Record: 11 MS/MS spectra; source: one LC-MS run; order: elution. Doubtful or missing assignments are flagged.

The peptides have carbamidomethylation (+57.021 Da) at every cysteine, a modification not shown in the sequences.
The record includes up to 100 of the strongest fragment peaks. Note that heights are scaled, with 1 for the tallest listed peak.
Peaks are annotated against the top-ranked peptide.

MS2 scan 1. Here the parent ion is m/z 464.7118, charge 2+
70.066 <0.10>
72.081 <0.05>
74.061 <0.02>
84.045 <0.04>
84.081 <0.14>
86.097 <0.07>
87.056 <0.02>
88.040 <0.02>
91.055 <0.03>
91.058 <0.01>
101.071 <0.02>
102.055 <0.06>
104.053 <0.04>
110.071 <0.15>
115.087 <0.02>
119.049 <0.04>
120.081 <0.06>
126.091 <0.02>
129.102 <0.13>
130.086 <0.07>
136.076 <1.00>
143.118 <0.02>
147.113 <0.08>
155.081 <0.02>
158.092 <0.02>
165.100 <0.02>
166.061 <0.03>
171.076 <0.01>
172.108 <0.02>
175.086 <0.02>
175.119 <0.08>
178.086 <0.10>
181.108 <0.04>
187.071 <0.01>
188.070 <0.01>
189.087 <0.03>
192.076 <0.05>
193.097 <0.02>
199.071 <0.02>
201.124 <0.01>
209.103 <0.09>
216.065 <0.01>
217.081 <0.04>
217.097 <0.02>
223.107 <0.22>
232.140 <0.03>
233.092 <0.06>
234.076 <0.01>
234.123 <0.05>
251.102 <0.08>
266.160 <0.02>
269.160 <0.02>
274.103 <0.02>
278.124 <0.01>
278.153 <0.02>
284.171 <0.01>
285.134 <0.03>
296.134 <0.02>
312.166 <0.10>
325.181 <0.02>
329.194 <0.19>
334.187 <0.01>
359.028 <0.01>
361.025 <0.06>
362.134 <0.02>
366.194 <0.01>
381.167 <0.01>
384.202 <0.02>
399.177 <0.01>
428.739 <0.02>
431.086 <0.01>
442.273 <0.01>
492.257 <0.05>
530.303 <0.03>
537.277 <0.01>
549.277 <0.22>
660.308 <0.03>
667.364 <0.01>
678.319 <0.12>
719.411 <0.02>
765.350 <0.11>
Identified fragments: y1 (175.119), y2 (232.140), y3 (329.194), y4 (492.257), y5 (549.277), y6 (678.319), y7 (765.350), b2 (251.102), y1-NH3 (158.092), y3-NH3 (312.166), y6-H2O (660.308), b2-H2O (233.092), b3-H2O (362.134), a2 (223.107), int(PG) (155.081), int(EG) (187.071), int(SE-CO) (189.087), int(SE-H2O) (199.071), int(SE) (217.081), int(SEG) (274.103), Imm-P (70.066), Imm-E-H2O (84.045), Imm-E (102.055), Imm-Y (136.076)
Ranked matches: {"YSEGYPGR": "99%"}

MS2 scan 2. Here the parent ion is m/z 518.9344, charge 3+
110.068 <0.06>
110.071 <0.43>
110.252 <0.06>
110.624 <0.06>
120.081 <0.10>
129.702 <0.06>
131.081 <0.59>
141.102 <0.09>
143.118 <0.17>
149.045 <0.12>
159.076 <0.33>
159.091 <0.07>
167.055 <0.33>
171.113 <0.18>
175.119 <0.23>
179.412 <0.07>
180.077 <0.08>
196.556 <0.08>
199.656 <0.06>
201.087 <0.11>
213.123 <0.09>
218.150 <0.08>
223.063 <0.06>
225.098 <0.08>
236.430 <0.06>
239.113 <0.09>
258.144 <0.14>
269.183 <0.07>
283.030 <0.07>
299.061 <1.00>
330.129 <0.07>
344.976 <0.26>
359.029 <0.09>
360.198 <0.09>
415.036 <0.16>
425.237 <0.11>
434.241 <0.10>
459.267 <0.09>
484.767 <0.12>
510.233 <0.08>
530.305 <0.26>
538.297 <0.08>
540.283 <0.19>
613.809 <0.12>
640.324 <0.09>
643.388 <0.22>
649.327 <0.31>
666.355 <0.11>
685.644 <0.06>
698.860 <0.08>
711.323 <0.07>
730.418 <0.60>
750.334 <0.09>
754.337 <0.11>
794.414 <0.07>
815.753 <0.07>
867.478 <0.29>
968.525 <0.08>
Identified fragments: y1 (175.119), y3 (360.198), y4 (459.267), y5 (530.305), y6 (643.388), y7 (730.418), y8 (867.478), y8++ (434.241), y9 (968.525), y9++ (484.767), y11++ (613.809), y12++ (649.327), y13++ (698.860), b2 (159.076), b3 (258.144), y8-H2O++ (425.237), y10-H2O++ (540.283), y12-H2O++ (640.324), a2 (131.081), int(AV-CO) (143.118), int(AV) (171.113), int(AE) (201.087), int(HS) (225.098), int(TH) (239.113), int(AEE) (330.129), Imm-H (110.071)
Ranked matches: {"SAVAEETHSLAVNAR": "99%"}

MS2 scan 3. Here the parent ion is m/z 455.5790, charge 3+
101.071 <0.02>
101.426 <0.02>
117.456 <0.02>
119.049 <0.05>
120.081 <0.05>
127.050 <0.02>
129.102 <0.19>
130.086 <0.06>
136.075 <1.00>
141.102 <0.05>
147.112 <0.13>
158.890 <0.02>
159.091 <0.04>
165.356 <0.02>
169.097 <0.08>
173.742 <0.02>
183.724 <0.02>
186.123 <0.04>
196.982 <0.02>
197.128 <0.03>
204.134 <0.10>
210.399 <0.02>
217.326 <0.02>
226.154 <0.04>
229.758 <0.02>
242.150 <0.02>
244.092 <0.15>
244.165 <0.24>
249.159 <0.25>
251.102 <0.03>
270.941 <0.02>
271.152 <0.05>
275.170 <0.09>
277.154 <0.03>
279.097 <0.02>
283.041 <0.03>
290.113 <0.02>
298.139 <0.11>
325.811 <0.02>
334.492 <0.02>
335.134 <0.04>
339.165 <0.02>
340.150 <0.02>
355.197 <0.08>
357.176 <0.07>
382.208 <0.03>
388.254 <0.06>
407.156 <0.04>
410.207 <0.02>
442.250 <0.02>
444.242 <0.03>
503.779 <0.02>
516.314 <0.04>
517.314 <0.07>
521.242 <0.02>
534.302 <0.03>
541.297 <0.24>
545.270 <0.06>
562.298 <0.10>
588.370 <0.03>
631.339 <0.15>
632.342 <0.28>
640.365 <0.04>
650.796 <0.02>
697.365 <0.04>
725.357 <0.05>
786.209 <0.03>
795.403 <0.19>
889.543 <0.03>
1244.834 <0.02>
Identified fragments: y1 (147.112), y2 (244.165), y4 (444.242), y5 (541.297), y5++ (271.152), y6 (640.365), b5 (562.298), b6 (725.357), y1-H2O (129.102), y1-NH3 (130.086), y2-H2O (226.154), y3-H2O (355.197), b4-NH3 (382.208), b5-NH3 (545.270), a5 (534.302), a6 (697.365), int(PA-CO) (141.102), int(PA) (169.097), int(VP) (197.128), int(PAE) (298.139), int(GNY) (335.134), Imm-Y (136.075)
Ranked matches: {"KVGNYYVPAEPK": "99%"}
Probable second peptide in the scan: LYDQLAGK (2+), giving y2 (204.134), y3 (275.170), b2 (277.154), y4 (388.254), y5 (516.314), y6 (631.339)

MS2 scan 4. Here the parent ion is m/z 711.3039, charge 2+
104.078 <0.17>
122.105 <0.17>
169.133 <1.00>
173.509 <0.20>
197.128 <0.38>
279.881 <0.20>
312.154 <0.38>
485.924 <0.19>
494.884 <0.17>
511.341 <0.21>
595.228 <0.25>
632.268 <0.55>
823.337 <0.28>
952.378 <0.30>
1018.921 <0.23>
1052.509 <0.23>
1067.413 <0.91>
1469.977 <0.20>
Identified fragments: y4 (595.228), y6 (823.337), y7 (952.378), y8 (1067.413), y10++ (632.268), int(PVD) (312.154)
Ranked matches: {"GTPVDELDQCCK": "90%"}

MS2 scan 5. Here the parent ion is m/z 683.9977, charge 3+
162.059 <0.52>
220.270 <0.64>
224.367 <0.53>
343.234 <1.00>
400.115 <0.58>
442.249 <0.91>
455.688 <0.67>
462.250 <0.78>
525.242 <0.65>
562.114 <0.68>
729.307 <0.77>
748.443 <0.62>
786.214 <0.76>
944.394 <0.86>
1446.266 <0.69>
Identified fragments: y3 (343.234), b6 (729.307), b8 (944.394)
Ranked matches: {"TMIDHMTNPNSQSHLPVK": "60%"}

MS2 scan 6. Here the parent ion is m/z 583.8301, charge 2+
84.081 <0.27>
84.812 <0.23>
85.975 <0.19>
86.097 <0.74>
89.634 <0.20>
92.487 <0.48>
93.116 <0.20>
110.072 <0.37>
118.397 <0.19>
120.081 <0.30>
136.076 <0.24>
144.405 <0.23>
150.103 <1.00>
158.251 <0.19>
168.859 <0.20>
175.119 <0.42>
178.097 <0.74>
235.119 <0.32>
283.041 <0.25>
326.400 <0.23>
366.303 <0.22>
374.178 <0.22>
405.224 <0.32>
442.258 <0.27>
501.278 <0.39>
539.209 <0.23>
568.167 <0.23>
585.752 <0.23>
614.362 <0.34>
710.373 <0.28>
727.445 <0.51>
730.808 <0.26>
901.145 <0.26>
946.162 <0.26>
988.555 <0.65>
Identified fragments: y1 (175.119), y5 (501.278), y6 (614.362), y7 (727.445), Imm-L/I (86.097)
Ranked matches: {"AGPDVLIATPGR": "90%"}

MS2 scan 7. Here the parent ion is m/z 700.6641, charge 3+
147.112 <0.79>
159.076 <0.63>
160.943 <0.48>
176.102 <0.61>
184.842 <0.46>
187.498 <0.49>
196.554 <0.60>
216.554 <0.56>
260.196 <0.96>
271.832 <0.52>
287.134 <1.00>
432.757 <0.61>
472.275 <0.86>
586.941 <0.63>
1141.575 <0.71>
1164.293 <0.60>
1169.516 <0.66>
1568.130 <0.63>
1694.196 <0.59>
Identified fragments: y1 (147.112), y2 (260.196), y4 (472.275), y10 (1169.516), b2 (159.076), b3 (287.134)
Ranked matches: {"TGQIDMVVSDHSPCTPDLK": "90%"}

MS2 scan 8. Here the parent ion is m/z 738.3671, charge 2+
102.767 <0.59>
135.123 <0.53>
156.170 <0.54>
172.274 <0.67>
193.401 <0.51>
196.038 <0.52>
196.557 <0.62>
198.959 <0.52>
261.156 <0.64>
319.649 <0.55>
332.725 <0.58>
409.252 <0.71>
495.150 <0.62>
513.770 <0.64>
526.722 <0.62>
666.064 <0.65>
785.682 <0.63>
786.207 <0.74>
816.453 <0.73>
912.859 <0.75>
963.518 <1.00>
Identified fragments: y2 (261.156), y7 (816.453), y8 (963.518)
Ranked matches: {"GDGPWFQVNTLNK": "90%"}

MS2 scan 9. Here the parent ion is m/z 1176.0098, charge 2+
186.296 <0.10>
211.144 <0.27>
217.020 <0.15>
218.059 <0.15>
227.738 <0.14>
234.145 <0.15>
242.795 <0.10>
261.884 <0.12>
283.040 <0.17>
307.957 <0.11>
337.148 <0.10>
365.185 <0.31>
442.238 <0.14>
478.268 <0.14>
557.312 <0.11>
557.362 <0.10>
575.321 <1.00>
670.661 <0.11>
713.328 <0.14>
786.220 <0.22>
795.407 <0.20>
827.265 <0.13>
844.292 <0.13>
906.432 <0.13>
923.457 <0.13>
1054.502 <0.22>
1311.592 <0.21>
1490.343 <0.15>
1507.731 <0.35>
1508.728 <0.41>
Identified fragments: y2 (234.145), y3 (365.185), y4 (478.268), y5 (575.321), y7 (795.407), y8 (923.457), y9 (1054.502), y11 (1311.592), y13 (1507.731), b7 (844.292), y5-H2O (557.312), y8-NH3 (906.432), b7-NH3 (827.265), int(PL) (211.144), int(GC) (218.059), int(PVEQMQ) (713.328), y13 isotope (1508.728)
Ranked matches: {"FDGCYSNPVEQMQGYPLMSK": "90%"}

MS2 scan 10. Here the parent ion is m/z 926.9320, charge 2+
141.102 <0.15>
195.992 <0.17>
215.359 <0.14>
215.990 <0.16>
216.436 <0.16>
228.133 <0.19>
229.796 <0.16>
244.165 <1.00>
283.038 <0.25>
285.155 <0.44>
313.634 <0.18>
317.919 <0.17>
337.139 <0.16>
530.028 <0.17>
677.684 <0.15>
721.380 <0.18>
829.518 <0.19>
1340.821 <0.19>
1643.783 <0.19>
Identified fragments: y2 (244.165), b2 (228.133), b3 (285.155)
Ranked matches: {"VQGLDDSQEFFDIDPK": "60%"}

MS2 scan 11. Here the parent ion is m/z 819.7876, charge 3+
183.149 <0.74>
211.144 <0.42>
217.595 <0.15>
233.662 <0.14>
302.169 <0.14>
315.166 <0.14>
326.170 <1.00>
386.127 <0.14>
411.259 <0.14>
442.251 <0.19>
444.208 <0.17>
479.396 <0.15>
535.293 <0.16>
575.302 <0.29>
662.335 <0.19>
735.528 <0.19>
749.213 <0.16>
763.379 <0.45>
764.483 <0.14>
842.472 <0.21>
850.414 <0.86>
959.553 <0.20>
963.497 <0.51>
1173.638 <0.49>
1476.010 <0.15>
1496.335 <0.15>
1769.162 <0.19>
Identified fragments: y5 (575.302), y6 (662.335), y7 (763.379), y8 (850.414), y9 (963.497), y11 (1173.638), b10 (959.553), y3-H2O (315.166), y4-H2O (444.208), b9-H2O (842.472), int(PL-CO) (183.149), int(PL) (211.144), int(LST) (302.169), int(PLD) (326.170), int(PLLS) (411.259)
Ranked matches: {"LTGSIFLGAVPLDPLLSTSIEEGK": "90%"}

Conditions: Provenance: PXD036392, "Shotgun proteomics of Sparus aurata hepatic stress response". The sample material stems from Sparus aurata. Conditions of this sample: material: liver; trial: net handling; time: 45 days. Proteins were cut into peptides with trypsin. Measurements were performed with Q Exactive as the instrument.